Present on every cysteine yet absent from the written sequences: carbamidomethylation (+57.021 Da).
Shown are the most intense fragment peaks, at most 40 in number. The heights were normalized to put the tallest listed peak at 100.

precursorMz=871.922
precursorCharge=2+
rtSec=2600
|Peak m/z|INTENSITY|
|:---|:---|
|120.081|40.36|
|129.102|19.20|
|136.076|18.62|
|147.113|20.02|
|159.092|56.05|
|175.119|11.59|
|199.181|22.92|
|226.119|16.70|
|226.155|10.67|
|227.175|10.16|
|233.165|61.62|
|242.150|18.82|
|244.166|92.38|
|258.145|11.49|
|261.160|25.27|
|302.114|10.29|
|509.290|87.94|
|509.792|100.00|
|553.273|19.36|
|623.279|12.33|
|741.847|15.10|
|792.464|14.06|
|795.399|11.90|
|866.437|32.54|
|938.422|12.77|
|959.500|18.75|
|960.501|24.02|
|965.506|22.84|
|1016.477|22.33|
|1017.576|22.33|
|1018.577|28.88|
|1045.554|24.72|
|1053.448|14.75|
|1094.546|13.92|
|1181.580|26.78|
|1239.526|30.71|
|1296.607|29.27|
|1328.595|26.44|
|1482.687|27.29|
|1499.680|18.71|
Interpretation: FIWDSEVAEIHGDPK
Estimated confidence: 0.99
Modified residues: none | Formula: C80H115N19O25 | Bonds covered: 10 of 14 | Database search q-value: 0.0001 | Source protein: Thioredoxin reductase (trxB, A0AA37BYL7) | Taxon: Streptomyces albidoflavus | Measured neutral mass: 1741.829 Da
Labelled peaks: immonium F (120.081); y1-H2O (129.102); y1 (147.113); immonium W (159.092); y2-H2O (226.155); a2 (233.165); y2 (244.166); b2 (261.160); int(WD) (302.114); y5 (553.273); y13++ (741.847); y7 (795.399); y8 (866.437); y9 (965.506); y10 (1094.546); y11 (1181.580); y12 (1296.607); y13 (1482.687); b13 (1499.680)

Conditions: Digestion enzyme: trypsin. Acquired on Orbitrap Exploris 480 with HCD.